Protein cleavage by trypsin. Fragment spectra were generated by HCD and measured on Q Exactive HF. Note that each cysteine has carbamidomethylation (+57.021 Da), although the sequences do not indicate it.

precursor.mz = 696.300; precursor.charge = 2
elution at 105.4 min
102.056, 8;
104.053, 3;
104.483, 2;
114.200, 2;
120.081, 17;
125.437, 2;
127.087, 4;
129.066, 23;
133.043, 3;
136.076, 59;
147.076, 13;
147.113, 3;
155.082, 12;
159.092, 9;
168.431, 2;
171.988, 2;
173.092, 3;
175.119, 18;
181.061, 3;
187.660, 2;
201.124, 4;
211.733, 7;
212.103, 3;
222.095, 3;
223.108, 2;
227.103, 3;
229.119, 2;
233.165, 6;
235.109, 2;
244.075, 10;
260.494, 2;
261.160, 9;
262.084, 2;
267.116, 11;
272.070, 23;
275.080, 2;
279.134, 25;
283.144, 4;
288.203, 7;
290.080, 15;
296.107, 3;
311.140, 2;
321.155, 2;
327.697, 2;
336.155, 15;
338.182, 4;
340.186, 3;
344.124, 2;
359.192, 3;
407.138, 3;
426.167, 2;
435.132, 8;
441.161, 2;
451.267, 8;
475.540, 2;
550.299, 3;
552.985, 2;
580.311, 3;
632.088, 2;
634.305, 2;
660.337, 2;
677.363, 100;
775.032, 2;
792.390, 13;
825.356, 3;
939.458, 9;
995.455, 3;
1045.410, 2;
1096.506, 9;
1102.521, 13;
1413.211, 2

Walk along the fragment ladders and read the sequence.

Precursor m/z 696.300, charge 2+, neutral mass 1390.585 Da.

y series (read from the C-terminus; start 19.018, water plus a proton):
y1 175.119: +156.101 = R
y2 338.182: +163.063 = Y
y3 451.267: +113.085 = L/I
y4 580.311: +129.044 = E
y5 677.363: +97.052 = P
y6 792.390: +115.027 = D
y7 939.458: +147.068 = F
y8 1102.521: +163.063 = Y
Whole peptide (MH+) minus the last y ion: 289.07 = a gap that fits C(+57.02) + E (order open)

That gives <289.07>YFDPELYR; these steps do not settle the rest. Read L as L or I.

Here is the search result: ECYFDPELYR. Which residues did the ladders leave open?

Gap 289.07 -> EC[Carbamidomethyl] (289.073)
The whole peptide comes to 1390.586 Da, against 1390.585 measured.

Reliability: 99%
Peak labels: 102.056 a1 | 120.081 imm. F | 133.043 imm. C(cam) | 136.076 imm. Y | 175.119 y1 | 227.103 int PE | 262.084 a2 | 272.070 b2-H2O | 283.144 int YF-CO | 290.080 b2 | 311.140 int YF | 321.155 y2-NH3 | 338.182 y2 | 340.186 int PEL | 426.167 int YFD | 435.132 b3-H2O | 451.267 y3 | 580.311 y4 | 660.337 y5-NH3 | 677.363 y5 | 792.390 y6 | 939.458 y7 | 1102.521 y8